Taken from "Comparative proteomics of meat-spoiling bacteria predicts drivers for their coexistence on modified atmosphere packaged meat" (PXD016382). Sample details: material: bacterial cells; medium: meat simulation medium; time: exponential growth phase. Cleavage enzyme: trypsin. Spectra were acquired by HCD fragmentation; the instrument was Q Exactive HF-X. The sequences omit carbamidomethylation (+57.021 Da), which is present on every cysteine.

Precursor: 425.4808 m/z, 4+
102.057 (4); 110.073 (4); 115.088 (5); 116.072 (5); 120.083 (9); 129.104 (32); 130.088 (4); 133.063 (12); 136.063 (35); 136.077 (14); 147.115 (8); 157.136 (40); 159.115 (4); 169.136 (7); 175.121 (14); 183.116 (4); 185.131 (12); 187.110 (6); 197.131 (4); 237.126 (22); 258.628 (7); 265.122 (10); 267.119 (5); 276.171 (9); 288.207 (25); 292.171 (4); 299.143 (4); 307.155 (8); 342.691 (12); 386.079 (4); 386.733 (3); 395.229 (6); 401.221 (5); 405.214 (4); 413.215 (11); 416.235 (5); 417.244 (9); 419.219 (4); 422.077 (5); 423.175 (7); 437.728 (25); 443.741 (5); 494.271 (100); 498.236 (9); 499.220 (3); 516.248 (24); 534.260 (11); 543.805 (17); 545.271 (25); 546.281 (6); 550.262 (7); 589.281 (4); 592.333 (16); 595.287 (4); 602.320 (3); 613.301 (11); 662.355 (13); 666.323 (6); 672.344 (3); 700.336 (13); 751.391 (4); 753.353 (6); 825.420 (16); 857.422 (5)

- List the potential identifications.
  SGKQDPVIGRDEEIR (confident)

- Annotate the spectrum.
  175.121 (y1) | 288.207 (y2) | 437.728 (y7++) | 494.271 (y8++) | 543.805 (y9++) | 592.333 (y10++) | 395.229 (y10+++) | 401.221 (b4) | 516.248 (b5) | 258.628 (b5++) | 613.301 (b6) | 307.155 (b6++) | 857.422 (y7-NH3) | 498.236 (b5-H2O) | 499.220 (b5-NH3) | 595.287 (b6-H2O) | 102.057 (imm(E))
Probably co-isolated: ALTYYKEETR/3 at m/z 425.22, with 185.131 (b2) | 276.171 (y2) | 405.214 (y3) | 534.260 (y4) | 662.355 (y5) | 825.420 (y6)